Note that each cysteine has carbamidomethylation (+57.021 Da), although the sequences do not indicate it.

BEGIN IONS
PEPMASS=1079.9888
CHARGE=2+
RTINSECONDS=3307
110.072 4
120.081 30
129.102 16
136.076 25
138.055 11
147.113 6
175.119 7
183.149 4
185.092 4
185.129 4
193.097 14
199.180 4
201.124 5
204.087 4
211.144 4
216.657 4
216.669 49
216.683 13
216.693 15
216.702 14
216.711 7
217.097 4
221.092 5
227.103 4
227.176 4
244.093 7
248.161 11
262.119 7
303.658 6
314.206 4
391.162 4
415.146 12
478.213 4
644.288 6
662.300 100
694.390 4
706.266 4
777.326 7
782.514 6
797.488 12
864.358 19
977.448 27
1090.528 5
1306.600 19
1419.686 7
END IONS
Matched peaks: [(120.081, "imm(F)"), (129.102, "y1-H2O"), (136.076, "imm(Y)"), (147.113, "y1"), (185.092, "internal PS"), (193.097, "a2"), (199.180, "internal IL-CO"), (201.124, "internal LS"), (221.092, "b2"), (227.176, "internal IL"), (244.093, "internal NE"), (248.161, "y2"), (262.119, "internal FN"), (314.206, "internal ILS"), (391.162, "internal FNE"), (415.146, "internal DPSD"), (478.213, "y4"), (644.288, "y6-H2O"), (662.300, "y6"), (777.326, "y7"), (864.358, "y8"), (977.448, "y9"), (1090.528, "y10"), (1306.600, "y12"), (1419.686, "y13")]
Assignment: GYFNEELSEILSDPSDDTK
Estimated probability: 99%
Modifications: none | Elemental formula: C93H139N21O38 | Error: +1.9 ppm | Explained intensity: 66% | Bond coverage: 11 of 18 | Protein match: Desmoplakin (DSP, P15924) | Location: 2395-2413

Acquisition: Monoclonal antibodies were used to immunoprecipitate their target proteins from cell culture extracts, maize or zebrafish tissue lysates. The specific bands, identified by comparison with a negative antibody control on SDS-PAGE and Western blot, were excised and analysed by LC-MS/MS to identify the antigen. enzyme=trypsin. The fragmentation method was HCD.